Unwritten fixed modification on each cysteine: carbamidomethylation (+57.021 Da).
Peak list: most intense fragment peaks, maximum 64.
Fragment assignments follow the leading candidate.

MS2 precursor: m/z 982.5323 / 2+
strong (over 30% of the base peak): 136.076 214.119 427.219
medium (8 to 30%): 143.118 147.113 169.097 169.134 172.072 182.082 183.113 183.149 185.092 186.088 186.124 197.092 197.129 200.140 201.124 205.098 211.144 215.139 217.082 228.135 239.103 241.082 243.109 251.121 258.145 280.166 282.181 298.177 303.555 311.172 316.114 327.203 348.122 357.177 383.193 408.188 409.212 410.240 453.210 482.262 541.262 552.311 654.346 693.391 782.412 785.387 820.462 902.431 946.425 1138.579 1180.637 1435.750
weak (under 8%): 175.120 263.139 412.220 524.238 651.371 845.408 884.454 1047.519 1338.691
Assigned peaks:
147.11  y1 +K
651.37  y5
782.41  y6 +M
1138.58  y9 +ENL
1338.69  y11 +SI
1435.75  y12 +P
214.12  b2 +VN
327.20  b3 +I
258.15  y2-H2O
197.09  b2-NH3
410.24  b4-H2O
186.12  a2
280.17  internal PSI-H2O
298.18  internal PSI
357.18  internal IEN
427.22  internal PSIE
541.26  internal PSIEN
654.35  internal PSIENL
136.08  imm(Y)
ID: VNITTPSIENLMVYLEK (90%)
Chemical formula: C88H146N20O28S | Calculated monoisotopic mass: 1963.0336 Da | Backbone bonds with an ion: 8 of 16

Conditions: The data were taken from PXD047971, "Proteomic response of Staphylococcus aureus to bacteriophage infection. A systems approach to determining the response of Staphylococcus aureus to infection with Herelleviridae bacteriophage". The material is from Staphylococcus aureus. Conditions of this sample: strain: SA191REV (sequence type 239); material: cells; medium: LB. Digestion was done with trypsin. Note that the instrument was Q Exactive HF.